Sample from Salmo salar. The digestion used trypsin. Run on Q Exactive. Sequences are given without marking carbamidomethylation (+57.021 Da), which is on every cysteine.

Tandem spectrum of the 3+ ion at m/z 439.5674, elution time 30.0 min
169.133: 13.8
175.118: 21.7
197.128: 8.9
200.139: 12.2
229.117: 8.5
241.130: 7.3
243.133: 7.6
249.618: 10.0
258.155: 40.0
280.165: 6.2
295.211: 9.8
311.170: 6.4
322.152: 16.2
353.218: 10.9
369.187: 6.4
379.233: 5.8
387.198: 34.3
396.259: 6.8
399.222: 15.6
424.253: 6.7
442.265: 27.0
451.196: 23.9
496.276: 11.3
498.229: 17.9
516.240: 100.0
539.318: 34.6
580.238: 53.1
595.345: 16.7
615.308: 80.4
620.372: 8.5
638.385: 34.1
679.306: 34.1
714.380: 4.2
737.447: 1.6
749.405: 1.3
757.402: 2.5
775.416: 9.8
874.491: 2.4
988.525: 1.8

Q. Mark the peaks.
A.
175.118  y1
322.152  y2
451.196  y3
580.238  y4
679.306  y5
200.139  b2
442.265  b4
539.318  b5
638.385  b6
737.447  b7
258.155  y2-CH4SO
387.198  y3-CH4SO
516.240  y4-CH4SO
615.308  y5-CH4SO
714.380  y6-CH4SO
295.211  b3-H2O
424.253  b4-H2O
620.372  b6-H2O

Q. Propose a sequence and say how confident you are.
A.
  AKIEPVVEEM[Oxidation]R (near certain, 99%)

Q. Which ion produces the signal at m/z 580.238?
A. mz=580.238; ion=y4; description=the last 4 residues (EEMR), charge 1+